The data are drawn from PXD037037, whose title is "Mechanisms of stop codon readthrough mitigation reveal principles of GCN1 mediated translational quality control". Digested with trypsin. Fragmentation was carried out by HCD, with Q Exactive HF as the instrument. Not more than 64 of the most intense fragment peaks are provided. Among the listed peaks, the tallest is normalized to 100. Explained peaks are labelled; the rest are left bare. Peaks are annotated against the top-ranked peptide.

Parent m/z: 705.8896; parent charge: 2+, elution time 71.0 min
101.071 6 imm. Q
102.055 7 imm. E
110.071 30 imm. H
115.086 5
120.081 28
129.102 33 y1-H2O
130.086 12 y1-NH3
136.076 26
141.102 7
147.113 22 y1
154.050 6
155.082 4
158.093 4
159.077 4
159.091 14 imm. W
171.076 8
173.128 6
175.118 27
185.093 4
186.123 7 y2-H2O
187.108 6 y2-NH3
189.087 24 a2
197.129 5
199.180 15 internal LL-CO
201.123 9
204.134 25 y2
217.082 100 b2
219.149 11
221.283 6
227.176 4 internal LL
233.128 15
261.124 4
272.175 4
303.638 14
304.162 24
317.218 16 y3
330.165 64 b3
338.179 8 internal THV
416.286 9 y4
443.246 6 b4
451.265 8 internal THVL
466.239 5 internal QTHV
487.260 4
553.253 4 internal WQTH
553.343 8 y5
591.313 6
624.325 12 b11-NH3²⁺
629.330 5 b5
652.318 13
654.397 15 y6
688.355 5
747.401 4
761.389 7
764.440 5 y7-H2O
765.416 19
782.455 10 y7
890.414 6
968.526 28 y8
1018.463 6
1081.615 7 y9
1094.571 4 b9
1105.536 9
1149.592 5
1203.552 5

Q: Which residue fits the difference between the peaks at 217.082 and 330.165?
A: Peak-to-peak difference 113.083; matches leucine or isoleucine (L/I), residue mass 113.084.

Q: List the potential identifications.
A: SELLWQTHVLGK, 99%

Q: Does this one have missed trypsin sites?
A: The peptide contains none.

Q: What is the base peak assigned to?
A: mz=217.082; ion=b2; description=the first 2 residues (SE), charge 1+